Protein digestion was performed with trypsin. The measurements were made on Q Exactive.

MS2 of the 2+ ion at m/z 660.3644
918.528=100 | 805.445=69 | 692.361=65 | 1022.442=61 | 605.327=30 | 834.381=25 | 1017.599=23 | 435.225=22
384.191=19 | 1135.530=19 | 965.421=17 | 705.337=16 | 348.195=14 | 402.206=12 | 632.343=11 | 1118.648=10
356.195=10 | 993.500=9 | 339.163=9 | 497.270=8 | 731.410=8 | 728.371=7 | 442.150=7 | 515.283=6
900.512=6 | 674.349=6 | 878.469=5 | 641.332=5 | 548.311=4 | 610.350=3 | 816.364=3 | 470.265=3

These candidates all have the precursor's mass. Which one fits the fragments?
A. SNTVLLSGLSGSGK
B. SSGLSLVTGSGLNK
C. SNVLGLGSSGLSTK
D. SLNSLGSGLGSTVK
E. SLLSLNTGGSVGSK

A fits best. The counts of b and y ions that match are 10 for A, 0 for B, 1 for C, 4 for D and 1 for E.

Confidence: 0.99
Assignments:
y4: 348.195
y5: 435.225
y6: 548.311
y7: 605.327
y8: 692.361
y9: 805.445
y10: 918.528
y11: 1017.599
y12: 1118.648
b4: 402.206
b5: 515.283
y8-18: 674.349
y10-18: 900.512
b4-18: 384.191
b5-18: 497.270
b6-18: 610.350